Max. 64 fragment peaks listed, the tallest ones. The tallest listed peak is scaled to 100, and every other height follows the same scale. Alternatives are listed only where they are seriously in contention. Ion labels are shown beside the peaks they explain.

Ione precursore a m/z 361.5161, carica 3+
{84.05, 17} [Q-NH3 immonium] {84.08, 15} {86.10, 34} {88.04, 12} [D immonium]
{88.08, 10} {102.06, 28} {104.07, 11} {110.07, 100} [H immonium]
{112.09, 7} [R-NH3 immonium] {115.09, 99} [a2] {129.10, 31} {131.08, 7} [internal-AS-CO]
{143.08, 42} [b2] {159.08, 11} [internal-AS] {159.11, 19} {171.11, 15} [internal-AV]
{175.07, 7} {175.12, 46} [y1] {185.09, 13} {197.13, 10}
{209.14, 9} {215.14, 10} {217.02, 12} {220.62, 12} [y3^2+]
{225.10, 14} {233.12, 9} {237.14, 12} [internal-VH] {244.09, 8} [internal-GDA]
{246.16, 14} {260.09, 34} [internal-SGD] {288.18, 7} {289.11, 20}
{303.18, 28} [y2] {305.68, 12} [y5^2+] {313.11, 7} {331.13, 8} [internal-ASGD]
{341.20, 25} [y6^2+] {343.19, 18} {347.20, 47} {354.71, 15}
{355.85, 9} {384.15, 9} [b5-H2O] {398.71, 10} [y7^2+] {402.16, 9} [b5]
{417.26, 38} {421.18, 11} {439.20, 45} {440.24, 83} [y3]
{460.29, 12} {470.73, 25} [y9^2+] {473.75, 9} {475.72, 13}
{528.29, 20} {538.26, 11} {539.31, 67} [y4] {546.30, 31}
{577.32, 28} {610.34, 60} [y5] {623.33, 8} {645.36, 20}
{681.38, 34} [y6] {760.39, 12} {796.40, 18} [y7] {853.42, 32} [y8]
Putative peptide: AASGDAAVHQR - 99%
PTMs: none
Calculated monoisotopic mass: 1081.5265 Da
Precursor mass error: +0.0 ppm
Explained intensity: 57%
Protein match: Regulation of nuclear pre-mRNA domain-containing protein 1A (RPRD1A, Q96P16)
Position in protein: 176-186
Protein's organism: Homo sapiens
Neutral mass: 1081.526 Da
Looks chimeric with: HSVDVEKNR/3 at m/z 361.86, with b2 225.10, y3 417.26, b4 439.20, b5 538.26, y4 546.30, y6 760.39

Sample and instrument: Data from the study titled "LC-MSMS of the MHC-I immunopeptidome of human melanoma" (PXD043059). The sample was sourced from Homo sapiens. Conditions of this sample: extract: MHC class I immunoprecipitated peptides. Which protease was used? None; the peptides were measured undigested. Measured on orbitrap.